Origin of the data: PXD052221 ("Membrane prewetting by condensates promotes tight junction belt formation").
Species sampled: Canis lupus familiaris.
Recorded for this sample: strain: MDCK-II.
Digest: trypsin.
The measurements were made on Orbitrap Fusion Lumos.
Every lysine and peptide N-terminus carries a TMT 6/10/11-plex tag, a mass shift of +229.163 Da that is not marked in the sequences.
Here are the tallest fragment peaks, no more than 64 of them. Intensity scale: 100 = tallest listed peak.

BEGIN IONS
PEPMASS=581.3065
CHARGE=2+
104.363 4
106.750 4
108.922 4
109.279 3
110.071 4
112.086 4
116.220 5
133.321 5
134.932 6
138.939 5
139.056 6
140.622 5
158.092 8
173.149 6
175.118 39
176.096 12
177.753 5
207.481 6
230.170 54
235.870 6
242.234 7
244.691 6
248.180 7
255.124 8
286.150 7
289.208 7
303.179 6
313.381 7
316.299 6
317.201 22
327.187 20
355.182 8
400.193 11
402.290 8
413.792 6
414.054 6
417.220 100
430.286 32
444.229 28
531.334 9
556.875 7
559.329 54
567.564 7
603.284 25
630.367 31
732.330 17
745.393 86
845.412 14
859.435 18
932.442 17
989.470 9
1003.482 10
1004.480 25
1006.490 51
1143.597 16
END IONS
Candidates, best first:
1. SLEADNQR | 99%
PTMs: only the fixed ones
Elemental formula: C44[13C]4H81N14[15N]O18
Share of listed intensity explained: 62%
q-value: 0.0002
Stretches of unproven order: none
Peak labels: Imm-R-NH3 (112.086); y1-NH3+ (158.092); y1+ (175.118); cleaved tag (230.170); y2-NH3+ (286.150); a1+ (289.208); y2+ (303.179); b1+ (317.201); y3-NH3+ (400.193); a2+ (402.290); y3+ (417.220); b2+ (430.286); a3+ (531.334); b3+ (559.329); y5+ (603.284); b4+ (630.367); y6+ (732.330); b5+ (745.393); y7+ (845.412); b6+ (859.435)